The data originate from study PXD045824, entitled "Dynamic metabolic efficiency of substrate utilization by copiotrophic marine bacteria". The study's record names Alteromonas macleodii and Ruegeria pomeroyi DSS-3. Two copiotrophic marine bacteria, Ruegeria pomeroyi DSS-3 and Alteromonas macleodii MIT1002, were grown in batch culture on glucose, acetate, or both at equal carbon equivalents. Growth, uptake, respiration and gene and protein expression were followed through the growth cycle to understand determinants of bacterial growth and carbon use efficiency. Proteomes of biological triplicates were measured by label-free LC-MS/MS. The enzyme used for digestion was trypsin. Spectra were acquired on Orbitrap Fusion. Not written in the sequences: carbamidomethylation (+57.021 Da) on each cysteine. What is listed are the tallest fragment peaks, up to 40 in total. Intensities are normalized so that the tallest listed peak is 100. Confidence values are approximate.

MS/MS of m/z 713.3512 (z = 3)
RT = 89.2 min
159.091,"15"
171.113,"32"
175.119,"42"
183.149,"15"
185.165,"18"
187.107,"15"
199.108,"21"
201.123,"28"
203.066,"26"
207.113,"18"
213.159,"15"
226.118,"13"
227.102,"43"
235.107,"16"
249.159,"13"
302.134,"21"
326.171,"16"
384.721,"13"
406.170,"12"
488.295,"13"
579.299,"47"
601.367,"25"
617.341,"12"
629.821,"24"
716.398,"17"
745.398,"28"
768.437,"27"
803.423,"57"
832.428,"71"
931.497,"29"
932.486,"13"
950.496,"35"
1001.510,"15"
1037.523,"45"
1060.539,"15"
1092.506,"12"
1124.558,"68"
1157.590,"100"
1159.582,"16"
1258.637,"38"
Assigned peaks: 488.295 is y4; 617.341 is y5 +E; 745.398 is y7 +GA; 832.428 is y8 +S; 931.497 is y9 +V; 1060.539 is y10 +E; 1157.590 is y11 +P; 579.299 is y11^2; 1258.637 is y12 +T; 629.821 is y12^2; 171.113 is b2 +IG; 326.171 is internal-PEV
Top candidate: IGGDGFSFVTPEVSGAENARK
Est. probability: 90%
Theoretical neutral mass: 2137.0440 Da
Protein match: UDP-3-O-acylglucosamine N-acyltransferase (lpxD, Q5LS40)
Position in protein: 179-199
Taxon: Ruegeria pomeroyi
Measured neutral mass: 2137.032 Da
Probable second peptide in the scan: SDVSSFSDAELLR, 2+, precursor 713.35. Ions: 175.119 is y1; 203.066 is b2; 302.134 is b3; 601.367 is y5; 716.398 is y6; 803.423 is y7; 950.496 is y8; 1037.523 is y9; 1124.558 is y10